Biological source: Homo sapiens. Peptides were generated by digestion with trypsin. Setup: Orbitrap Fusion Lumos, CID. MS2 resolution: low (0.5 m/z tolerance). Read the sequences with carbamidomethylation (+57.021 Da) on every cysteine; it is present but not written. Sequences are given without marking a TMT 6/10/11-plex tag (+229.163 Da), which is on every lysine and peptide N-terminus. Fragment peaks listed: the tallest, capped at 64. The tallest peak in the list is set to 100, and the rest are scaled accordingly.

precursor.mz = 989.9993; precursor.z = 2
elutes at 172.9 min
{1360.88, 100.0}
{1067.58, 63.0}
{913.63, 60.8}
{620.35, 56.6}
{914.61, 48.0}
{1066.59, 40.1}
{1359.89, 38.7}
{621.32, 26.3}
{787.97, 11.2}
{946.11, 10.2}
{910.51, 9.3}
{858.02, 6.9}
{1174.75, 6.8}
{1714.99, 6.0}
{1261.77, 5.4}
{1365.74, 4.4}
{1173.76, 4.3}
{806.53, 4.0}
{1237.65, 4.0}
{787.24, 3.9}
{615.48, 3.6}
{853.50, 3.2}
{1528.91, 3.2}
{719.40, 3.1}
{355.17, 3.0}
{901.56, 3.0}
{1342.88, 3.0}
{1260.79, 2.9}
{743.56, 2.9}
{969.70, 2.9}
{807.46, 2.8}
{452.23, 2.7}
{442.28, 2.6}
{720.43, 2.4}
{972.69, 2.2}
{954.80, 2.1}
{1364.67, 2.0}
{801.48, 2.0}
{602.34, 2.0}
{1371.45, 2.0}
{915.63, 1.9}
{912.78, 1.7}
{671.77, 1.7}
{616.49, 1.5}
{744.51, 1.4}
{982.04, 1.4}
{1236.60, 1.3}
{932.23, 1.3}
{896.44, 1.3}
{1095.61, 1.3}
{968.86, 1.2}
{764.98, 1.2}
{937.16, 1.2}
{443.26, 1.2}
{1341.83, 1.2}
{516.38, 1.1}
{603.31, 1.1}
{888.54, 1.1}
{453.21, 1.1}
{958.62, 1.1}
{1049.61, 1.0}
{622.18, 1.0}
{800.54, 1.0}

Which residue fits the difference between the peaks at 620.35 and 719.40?
The interval measures 99.05 and matches valine (V), residue mass 99.07.

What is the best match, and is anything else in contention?
QASVGAGIPYSVPAWSC
Reliability: 0.99

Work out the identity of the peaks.
b8 913.63; y5 620.35; y9 1066.59; b12 1359.89; y5 M+1 621.32; b10 1173.76; y7 806.53; b4 615.48; y6 719.40; b12-NH3 1342.88; b11 1260.79; b6 743.56; y3 452.23; b4 M+1 616.49; b6 M+1 744.51; b12-H2O 1341.83; b3 516.38; y3 M+1 453.21; b7 800.54

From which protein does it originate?
Acetyl-CoA acetyltransferase, cytosolic (ACAT2, Q9BWD1), residues 72 to 88.

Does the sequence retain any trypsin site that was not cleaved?
None.

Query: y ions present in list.
y3, y5, y6, y7 and y9.